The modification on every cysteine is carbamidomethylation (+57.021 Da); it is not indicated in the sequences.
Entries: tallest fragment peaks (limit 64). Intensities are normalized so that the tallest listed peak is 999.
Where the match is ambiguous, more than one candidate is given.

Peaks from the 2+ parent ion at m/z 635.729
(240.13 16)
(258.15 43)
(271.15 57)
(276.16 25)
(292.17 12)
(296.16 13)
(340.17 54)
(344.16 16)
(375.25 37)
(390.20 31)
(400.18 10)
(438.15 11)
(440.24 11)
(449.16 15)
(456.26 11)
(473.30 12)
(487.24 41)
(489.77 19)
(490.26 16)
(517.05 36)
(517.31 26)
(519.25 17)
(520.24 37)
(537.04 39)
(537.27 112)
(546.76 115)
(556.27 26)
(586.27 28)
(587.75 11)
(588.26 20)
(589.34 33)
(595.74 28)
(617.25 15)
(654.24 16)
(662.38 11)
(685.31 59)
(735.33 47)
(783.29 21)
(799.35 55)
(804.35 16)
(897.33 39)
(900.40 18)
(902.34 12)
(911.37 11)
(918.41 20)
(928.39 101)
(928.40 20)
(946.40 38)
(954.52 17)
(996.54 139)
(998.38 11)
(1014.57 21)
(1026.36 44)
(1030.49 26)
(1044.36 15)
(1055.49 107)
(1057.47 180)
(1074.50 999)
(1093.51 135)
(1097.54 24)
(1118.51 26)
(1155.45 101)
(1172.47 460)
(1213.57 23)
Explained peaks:
  271.15 b2
  340.17 b3-H3PO4
  735.33 y6-H3PO4
  1026.36 b8-H3PO4
  258.15 y2-H2O
  487.24 b4-H3PO4
  897.33 b7-H3PO4
  390.20 y3
  276.16 y2
  783.29 b6-H3PO4
  588.26 y5-H3PO4
  654.24 b5-H3PO4
  449.16 b7-H3PO4++
  902.34 y7-H3PO4
  438.15 b3
Interpretation: RNS[Phospho]FS[Phospho]ENEK (confidence 90%)
Modifications: phosphorylation on S3 and phosphorylation on S5; Calculated monoisotopic mass: 1269.4428 Da; Bonds covered: 4 of 8; Protein: Pre-mRNA-splicing factor CWC22 homolog (CWC22, Q9HCG8); Species: Homo sapiens; Residues whose order the peaks leave open: R1-N2, F4-E6, E8-K9

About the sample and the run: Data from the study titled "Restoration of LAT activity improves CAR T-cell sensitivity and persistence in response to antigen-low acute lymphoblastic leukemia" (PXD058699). This one is from Homo sapiens. Protease: trypsin. Mass spectrometer used: Q Exactive HF-X. These are deconvoluted peaks, so an ion of higher charge, the precursor included, can appear at its 1+ m/z.